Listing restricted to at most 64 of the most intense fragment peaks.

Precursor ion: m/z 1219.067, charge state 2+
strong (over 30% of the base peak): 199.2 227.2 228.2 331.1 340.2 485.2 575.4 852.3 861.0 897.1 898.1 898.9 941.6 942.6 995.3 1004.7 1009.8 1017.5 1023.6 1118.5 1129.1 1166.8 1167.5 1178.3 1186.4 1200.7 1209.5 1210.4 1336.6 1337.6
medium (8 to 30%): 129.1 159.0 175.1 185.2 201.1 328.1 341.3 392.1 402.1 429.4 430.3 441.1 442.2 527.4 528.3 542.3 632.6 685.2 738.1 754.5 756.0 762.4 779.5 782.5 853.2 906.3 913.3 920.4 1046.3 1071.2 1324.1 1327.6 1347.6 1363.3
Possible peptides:
- SAGDVPVTTSDAFATSGGMAEPGSPK	0.90
Elemental formula: C102H161N27O40S | Bonds covered: 8 of 25 | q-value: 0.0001 | From protein: Undifferentiated embryonic cell transcription factor 1 (Utf1, Q6J1H4) | Residues: 25-50 | Neutral mass: 2436.119 Da | Residues whose order the peaks leave open: S1-A2, G3-V5, T8-A12, F13-A14, S16-E21, P22-K26
Assigned peaks:
y1-H2O+: 129.1
b2+: 159.0
b4+ or y3+: 331.1
a5+: 402.1
y5+: 485.2
b6+: 527.4
y19++: 906.3
y10-NH3+: 913.3
y21++: 1004.7
y11+: 1017.5
y12+: 1118.5
parent-H2O++: 1210.4
y14+: 1336.6

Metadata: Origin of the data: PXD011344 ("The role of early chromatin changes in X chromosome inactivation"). The sample originates from Mus musculus. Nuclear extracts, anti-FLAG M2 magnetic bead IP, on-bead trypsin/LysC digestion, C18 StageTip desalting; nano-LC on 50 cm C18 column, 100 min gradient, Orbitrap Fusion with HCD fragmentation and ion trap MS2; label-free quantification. Sample details: strain: TX1072 female embryonic stem cell line or derived clone; material: embryonic stem cell nuclear extract; extract: anti-FLAG immunoprecipitation, on-bead digest. Enzymatic digestion was performed using trypsin. Fragmentation by HCD; spectra measured on Orbitrap Fusion. Fragments were measured at unit resolution, so match them within 0.5 m/z.